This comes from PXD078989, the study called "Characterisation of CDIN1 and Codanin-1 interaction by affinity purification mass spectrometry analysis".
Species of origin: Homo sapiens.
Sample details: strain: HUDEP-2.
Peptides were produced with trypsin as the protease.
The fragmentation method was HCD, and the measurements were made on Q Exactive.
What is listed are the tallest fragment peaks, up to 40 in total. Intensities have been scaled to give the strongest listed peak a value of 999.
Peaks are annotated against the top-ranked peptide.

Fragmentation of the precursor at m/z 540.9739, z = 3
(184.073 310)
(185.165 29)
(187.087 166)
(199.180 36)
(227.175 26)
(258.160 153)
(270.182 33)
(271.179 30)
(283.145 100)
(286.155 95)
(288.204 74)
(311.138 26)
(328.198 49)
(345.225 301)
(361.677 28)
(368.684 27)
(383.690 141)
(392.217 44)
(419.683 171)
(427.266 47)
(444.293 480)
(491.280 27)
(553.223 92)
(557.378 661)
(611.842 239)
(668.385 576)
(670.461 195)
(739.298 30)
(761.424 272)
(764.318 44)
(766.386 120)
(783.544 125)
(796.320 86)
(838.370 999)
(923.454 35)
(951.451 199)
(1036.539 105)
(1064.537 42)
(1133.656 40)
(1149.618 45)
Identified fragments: 838.370 (b(7)); 557.378 (y(5)); 668.385 (y(12)++); 444.293 (y(4)); 345.225 (y(3)); 761.424 (y(13)++); 611.842 (y(11)++); 951.451 (b(8)); 670.461 (y(6)); 258.160 (a(2)); 783.544 (y(7)); 1036.539 (a(9)); 286.155 (b(2)); 288.204 (y(2)); 328.198 (y(3)-NH3); 427.266 (y(4)-NH3); 1064.537 (b(9)); 199.180 (II-CO internal); 923.454 (a(8)); 270.182 (LVG internal); 271.179 (y(2)-NH3); 227.175 (II internal)
Best candidate: VWINTSDIILVGLR + a sodium ion in place of a proton (+21.982 Da) (site open)
Certainty: 90%
Precursor neutral mass: 1619.900 Da